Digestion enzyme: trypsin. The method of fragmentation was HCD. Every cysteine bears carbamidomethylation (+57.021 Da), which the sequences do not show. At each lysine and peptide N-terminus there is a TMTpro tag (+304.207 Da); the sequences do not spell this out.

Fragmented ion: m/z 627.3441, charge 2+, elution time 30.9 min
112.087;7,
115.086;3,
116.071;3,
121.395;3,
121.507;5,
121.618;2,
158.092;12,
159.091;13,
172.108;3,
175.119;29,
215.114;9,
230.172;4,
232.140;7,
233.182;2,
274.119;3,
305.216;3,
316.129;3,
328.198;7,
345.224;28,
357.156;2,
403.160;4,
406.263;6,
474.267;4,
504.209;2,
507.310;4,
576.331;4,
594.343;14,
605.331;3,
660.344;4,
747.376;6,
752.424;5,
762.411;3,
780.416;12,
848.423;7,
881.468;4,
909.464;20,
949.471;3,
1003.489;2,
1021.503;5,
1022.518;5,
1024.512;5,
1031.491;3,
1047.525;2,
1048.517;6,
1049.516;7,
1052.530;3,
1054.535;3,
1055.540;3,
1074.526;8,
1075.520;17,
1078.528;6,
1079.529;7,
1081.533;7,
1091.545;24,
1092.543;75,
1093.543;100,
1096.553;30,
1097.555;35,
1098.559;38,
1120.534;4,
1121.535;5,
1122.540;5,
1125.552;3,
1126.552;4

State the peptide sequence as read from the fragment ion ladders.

The precursor at m/z 627.3441 with charge 2+ has a neutral mass of 1252.674 Da.

We read the y series from the C-terminus, starting from water plus a proton (19.018):
y1 175.119: +156.101 = R
y2 232.140: +57.021 = G
y3 345.224: +113.084 = L/I
y4 474.267: +129.043 = E
y5 660.344: +186.077 = W
y6 747.376: +87.032 = S
y7 848.423: +101.047 = T
From the final y ion to the whole peptide (MH+): 405.26 = T with the terminal +304.21

b series, read from the N-terminus, beginning at a proton (1.007):
b1 406.263: +405.256 = T with the terminal +304.21
b2 507.310: +101.047 = T
b3 594.343: +87.033 = S
b4 780.416: +186.073 = W
b5 909.464: +129.048 = E
Gap between the last b ion and the whole peptide (MH+, less water): 326.21 = residues left unassigned

Peptide match TTSWELGR; calc. mass 1252.674 Da. These steps cannot tell L from I.

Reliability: 99%
Labelled peaks:
immonium R-17 112.087
y1-17 158.092
immonium W 159.091
y1 175.119
y2-17 215.114
y2 232.140
whole tag 305.216
y3-17 328.198
y3 345.224
int(SWE) 403.160
b1 406.263
y4 474.267
int(TSWE) 504.209
b2 507.310
b3-18 576.331
b3 594.343
y5 660.344
y6 747.376
a4 752.424
b4-18 762.411
b4 780.416
y7 848.423
a5 881.468
b5 909.464